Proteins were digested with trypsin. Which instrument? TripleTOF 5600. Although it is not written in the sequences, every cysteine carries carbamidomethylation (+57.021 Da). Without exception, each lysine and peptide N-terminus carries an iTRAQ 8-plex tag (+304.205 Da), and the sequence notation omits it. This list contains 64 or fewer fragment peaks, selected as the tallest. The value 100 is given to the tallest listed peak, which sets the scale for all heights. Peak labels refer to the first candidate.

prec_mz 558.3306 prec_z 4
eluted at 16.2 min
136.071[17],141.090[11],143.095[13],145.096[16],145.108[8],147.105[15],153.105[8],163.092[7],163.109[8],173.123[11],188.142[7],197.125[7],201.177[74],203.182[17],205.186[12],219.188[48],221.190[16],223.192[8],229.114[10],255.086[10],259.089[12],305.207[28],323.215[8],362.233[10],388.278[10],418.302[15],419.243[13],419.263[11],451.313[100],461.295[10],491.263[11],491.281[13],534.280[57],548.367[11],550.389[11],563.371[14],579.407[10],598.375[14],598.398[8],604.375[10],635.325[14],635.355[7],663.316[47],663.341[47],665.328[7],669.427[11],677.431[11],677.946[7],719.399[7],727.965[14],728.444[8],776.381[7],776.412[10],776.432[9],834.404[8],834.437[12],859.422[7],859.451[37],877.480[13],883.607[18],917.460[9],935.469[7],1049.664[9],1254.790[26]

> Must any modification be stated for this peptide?
No, none.

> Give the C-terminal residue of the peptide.
K = lysine.

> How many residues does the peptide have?
Number of residues: 11.

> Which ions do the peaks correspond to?
y1+ +K 451.313
y2+ +K 883.607
y4++ +EL 563.371
y5+ +E 1254.790
y6++ +V 677.431
y7++ +T 727.965
b1+ +N 419.263
b2+ +D 534.280
b3+ +E 663.316
b4+ +L 776.412
b5-H2O+ 859.451
a3+ 635.325

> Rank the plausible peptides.
NDELTVEELKK
P(correct): 0.99

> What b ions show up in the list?
b1, b2, b3 and b4.

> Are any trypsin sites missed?
1 missed, following K10.

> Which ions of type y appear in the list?
y1, y2, y4, y5, y6 and y7.

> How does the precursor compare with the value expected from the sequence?
The error is -2.3 ppm, given a calculated m/z of 558.3319.